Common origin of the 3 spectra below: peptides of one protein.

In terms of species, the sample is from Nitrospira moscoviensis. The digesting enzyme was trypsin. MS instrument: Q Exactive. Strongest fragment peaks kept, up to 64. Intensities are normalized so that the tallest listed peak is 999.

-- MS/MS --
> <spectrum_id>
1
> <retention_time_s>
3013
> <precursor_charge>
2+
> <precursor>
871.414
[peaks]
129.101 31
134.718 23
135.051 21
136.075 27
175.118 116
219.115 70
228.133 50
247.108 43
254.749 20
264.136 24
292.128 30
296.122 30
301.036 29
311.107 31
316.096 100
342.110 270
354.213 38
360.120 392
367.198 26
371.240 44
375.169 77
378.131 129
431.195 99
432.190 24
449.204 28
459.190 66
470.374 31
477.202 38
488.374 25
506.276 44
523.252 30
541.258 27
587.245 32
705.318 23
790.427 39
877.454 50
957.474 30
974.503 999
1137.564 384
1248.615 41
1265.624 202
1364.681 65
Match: ETM[Oxidation]VQYPSGQVMTVR
Estimated probability: 0.99
Annotation: 175.118 = y1, 506.276 = y4, 790.427 = y7, 877.454 = y8, 974.503 = y9, 1137.564 = y10, 1265.624 = y11, 1364.681 = y12, 378.131 = b3, 477.202 = b4, 957.474 = y9-NH3, 1248.615 = y11-NH3, 360.120 = b3-H2O, 459.190 = b4-H2O, 541.258 = b5-CH4SO, 587.245 = b5-H2O, 449.204 = a4, 219.115 = int. M[Oxidation]V-CO, 228.133 = int. VQ, 247.108 = int. M[Oxidation]V, 292.128 = int. QY, 375.169 = int. M[Oxidation]VQ, 136.075 = Imm-Y

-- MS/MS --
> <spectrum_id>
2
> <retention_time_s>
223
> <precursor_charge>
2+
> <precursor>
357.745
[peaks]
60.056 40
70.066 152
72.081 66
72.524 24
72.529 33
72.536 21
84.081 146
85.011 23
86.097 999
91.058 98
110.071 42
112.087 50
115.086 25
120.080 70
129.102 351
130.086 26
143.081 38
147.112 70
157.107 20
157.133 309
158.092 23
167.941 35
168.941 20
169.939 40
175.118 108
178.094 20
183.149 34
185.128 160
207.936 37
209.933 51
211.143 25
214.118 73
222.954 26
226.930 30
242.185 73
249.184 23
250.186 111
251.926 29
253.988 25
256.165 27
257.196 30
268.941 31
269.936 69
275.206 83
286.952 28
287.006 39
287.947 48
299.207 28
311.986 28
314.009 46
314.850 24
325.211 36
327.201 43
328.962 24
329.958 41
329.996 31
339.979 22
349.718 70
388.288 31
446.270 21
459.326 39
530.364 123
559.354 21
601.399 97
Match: LAAALKK
Estimated probability: 0.99
Annotation: 147.112 = y1, 275.206 = y2, 388.288 = y3, 459.326 = y4, 530.364 = y5, 601.399 = y6, 185.128 = b2, 256.165 = b3, 327.201 = b4, 129.102 = y1-H2O, 130.086 = y1-NH3, 257.196 = y2-H2O, 157.133 = a2, 299.207 = a4, 115.086 = int. AA-CO, 143.081 = int. AA, 214.118 = int. AAA, 242.185 = int. LK, 84.081 = Imm-K-NH3, 86.097 = Imm-L/I

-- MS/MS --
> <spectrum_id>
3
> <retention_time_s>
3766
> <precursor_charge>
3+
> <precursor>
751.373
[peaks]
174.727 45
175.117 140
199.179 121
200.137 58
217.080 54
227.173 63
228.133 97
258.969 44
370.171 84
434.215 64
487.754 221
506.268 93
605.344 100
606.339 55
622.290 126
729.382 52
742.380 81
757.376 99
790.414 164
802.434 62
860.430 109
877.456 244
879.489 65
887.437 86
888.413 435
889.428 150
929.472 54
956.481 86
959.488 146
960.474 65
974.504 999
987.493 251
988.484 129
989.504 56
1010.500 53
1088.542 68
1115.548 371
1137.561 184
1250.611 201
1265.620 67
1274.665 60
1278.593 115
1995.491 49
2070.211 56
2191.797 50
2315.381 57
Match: ADAIRETMVQYPSGQVMTVR
Estimated probability: 0.99
Annotation: 175.117 = y1, 506.268 = y4, 605.344 = y5, 790.414 = y7, 877.456 = y8, 974.504 = y9, 487.754 = y9++, 1137.561 = y10, 1265.620 = y11, 757.376 = b7, 888.413 = b8, 987.493 = b9, 1115.548 = b10, 1278.593 = b11, 860.430 = y8-NH3, 956.481 = y9-H2O, 989.504 = y17-NH3++, 729.382 = a7, 959.488 = a9, 1250.611 = a11, 200.137 = int. VQ-CO, 228.133 = int. VQ, 370.171 = int. PSGQ

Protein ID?
Dienelactone hydrolase-like enzyme (NITMOv2_1414, A0A0K2GA41).

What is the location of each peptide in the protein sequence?
ADAIRETMVQYPSGQVMTVR (2-21), ETMVQYPSGQVMTVR (7-21), LAAALKK (182-188).

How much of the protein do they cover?
Sequence coverage: 27/235 residues, 11%.